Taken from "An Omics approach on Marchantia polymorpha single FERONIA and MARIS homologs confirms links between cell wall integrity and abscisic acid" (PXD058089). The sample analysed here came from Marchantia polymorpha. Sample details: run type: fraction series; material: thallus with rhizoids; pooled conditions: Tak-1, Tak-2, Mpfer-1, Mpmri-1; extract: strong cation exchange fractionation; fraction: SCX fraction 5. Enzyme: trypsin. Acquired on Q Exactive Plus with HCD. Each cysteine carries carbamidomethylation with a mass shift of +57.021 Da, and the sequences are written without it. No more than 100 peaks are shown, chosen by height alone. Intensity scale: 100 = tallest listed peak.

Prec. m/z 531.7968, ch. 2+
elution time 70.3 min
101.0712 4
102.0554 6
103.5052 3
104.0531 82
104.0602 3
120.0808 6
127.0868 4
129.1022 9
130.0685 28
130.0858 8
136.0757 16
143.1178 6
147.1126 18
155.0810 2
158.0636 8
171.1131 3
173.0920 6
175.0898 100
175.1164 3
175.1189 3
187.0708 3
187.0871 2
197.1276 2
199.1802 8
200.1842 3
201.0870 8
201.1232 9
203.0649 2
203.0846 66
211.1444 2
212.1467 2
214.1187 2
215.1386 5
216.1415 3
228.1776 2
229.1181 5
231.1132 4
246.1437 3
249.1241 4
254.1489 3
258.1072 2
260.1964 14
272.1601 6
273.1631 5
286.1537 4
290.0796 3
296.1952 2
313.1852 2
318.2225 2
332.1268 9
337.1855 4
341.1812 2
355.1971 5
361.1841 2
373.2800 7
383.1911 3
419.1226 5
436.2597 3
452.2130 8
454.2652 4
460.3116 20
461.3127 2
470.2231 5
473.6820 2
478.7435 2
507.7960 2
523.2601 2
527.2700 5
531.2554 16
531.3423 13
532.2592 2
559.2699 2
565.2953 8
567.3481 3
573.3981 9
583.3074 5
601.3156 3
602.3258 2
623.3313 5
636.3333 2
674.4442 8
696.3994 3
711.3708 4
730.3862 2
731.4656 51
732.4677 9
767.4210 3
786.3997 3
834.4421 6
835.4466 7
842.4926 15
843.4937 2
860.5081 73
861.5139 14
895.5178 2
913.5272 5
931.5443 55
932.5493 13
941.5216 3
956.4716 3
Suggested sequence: MAEGTLSLLK (high)
PTMs: none
Molecular formula: C46H83N11O15S
Mass error: -0.0 ppm
Cleavages seen: 9 of 9
Precursor neutral mass: 1061.579 Da
Fragment matches: 102.06 Imm-E; 104.05 Imm-M; 129.10 y1-H2O; 130.09 y1-NH3; 147.11 y1; 173.09 int AE-CO; 175.09 a2; 187.07 int EG; 197.13 int TL-H2O; 201.09 int AE; 201.12 int LS; 203.08 b2; 215.14 int TL; 254.15 int GTL-H2O; 258.11 int AEG; 260.20 y2; 272.16 int GTL; 332.13 b3; 373.28 y3; 460.31 y4; 461.31 y4 M+1; 573.40 y5; 674.44 y6; 731.47 y7; 732.47 y7 M+1; 842.49 y8-H2O; 843.49 y8-H2O M+1; 860.51 y8; 861.51 y8 M+1; 913.53 y9-H2O; 931.54 y9; 932.55 y9 M+1